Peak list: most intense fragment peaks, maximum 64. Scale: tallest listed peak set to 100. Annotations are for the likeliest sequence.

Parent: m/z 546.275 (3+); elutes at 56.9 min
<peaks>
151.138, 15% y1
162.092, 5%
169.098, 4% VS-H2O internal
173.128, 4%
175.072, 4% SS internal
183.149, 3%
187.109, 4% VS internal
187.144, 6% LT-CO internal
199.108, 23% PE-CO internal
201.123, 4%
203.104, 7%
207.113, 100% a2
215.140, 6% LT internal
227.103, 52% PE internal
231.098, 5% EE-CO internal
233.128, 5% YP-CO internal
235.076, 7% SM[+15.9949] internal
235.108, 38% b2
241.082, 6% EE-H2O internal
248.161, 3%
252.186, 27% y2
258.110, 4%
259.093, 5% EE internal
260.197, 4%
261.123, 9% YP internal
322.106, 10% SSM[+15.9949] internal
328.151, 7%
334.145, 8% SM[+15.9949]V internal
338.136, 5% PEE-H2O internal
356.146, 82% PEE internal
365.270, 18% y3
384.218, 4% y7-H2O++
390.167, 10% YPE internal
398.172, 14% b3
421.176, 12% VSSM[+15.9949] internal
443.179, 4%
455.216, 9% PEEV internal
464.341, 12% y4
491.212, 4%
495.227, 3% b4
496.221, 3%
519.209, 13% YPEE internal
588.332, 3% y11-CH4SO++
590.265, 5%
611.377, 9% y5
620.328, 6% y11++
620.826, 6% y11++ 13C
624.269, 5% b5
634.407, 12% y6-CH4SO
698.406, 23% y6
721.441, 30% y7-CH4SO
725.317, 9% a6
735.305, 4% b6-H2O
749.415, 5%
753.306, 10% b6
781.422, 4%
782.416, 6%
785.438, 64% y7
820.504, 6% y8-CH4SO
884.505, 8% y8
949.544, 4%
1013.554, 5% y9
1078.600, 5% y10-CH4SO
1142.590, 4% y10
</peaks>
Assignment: SFYPEEVSSM[+15.9949]VLTK[+4.0251] (0.99)
Modified residues: oxidation on M10 and a SILAC label on K14
Elemental formula: C73H109[2H]4N15O25S
Calculated mass: 1635.8004 Da
Intensity explained: 91%
Bonds covered: 12 of 13
Taxon: Homo sapiens
Neutral mass: 1635.803 Da
Stretches of unproven order: S1-F2

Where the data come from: The origin of the sample is Homo sapiens. Recorded for this sample: strain: HAP1; material: cells; dose: 5 µM; time: 4 hours; extract: diGly (ubiquitin remnant) peptide enrichment. Digestion was done with trypsin. The peptide ions were fragmented by HCD; the mass spectrometer was Q Exactive Plus.